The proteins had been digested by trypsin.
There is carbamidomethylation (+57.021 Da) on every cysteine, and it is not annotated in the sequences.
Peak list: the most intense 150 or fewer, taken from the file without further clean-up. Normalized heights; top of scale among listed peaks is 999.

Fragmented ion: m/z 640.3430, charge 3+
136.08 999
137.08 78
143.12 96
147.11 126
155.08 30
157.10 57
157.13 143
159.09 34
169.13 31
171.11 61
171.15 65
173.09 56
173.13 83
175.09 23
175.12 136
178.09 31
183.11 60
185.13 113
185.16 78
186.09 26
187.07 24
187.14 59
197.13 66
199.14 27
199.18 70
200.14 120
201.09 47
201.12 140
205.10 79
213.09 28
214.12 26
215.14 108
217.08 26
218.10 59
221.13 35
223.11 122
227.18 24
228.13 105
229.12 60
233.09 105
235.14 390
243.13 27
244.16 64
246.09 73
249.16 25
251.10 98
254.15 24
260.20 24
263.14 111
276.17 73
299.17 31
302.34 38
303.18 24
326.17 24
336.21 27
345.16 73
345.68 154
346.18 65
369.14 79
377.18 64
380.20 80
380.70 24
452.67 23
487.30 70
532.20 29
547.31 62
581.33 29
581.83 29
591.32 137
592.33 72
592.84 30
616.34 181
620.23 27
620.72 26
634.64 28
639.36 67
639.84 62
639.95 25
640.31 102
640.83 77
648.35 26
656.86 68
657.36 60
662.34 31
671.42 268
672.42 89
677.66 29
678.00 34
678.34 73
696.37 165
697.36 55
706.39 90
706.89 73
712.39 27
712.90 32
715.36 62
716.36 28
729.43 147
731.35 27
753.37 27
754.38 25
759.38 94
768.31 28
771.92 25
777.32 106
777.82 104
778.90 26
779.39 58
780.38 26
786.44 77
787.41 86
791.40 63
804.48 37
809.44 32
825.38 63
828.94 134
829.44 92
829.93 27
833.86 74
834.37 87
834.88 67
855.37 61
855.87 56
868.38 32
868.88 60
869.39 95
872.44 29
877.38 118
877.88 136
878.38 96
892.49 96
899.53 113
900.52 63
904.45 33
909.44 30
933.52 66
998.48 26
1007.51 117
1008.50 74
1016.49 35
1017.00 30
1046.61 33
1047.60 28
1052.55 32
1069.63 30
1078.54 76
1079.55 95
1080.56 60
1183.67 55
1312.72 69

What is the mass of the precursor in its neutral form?
Result 1918.007 Da; calc: (m/z − 1.00728) × 3.

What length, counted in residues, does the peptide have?
It contains 17 residues.

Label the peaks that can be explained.
175.12 is y1, 276.17 is y2, 671.42 is y6, 336.21 is y6++, 786.44 is y7, 899.53 is y8, 1069.63 is y10, 1183.67 is y11, 592.33 is y11++, 1312.72 is y12, 656.86 is y12++, 706.39 is y13++, 771.92 is y14++, 828.94 is y15++, 263.14 is b2, 377.18 is b3, 648.35 is y12-NH3++, 235.14 is a2, 326.17 is internal LDP, 345.16 is internal VNM, 136.08 is Y immonium, 137.08 is Y immonium isotope, 592.84 is y11++ isotope, 657.36 is y12++ isotope, 672.42 is y6 isotope

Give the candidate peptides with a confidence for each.
YVNMVENGILDPAKVTR
ID confidence: 99%
Alternatives: -

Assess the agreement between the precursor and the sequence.
Against the calculated m/z of 640.3400, the error is +4.7 ppm.

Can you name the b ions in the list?
b2 and b3.

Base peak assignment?
For m/z 136.08, the assignment is Y immonium: the immonium ion of tyrosine.